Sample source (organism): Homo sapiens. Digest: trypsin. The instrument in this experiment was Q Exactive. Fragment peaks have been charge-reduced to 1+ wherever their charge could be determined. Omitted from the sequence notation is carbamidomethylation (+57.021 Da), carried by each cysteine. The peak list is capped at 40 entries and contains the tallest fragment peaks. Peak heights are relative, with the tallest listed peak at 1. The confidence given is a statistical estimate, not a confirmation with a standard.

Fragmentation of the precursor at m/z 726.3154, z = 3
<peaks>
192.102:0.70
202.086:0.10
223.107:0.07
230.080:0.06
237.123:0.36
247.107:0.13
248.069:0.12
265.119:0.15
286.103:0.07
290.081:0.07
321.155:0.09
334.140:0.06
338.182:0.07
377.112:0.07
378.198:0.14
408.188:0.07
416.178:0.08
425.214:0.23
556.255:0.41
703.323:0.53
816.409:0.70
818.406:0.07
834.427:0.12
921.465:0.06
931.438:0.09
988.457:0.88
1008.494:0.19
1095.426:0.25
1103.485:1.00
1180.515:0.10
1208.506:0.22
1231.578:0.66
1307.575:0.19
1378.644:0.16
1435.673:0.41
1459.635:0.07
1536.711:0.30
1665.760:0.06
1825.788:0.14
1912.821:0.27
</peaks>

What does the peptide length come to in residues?
18 residues.

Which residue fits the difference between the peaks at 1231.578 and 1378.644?
Difference 147.066, in line with phenylalanine (F) (residue mass 147.068).

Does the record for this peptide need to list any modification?
Modifications to report: none.

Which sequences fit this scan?
YTSCETGFKDGDLFMSYR (confidence 0.99)

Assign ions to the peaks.
y9+: 1103.485
y8+: 988.457
y6+: 816.409
y10+: 1231.578
y5+: 703.323
y12+: 1435.673
y4+: 556.255
a2+: 237.123
y13+: 1536.711
y16+: 1912.821
y3+: 425.214
y11+: 1378.644
b2+: 265.119
y15+: 1825.788
b2-H2O+: 247.107
int(SC): 248.069
y2-NH3+: 321.155
y7+: 931.438
int(KDGD): 416.178
int(SCE): 377.112
int(CE): 290.081
y2+: 338.182
y3-NH3+: 408.188
y14+: 1665.760
b3-H2O+: 334.140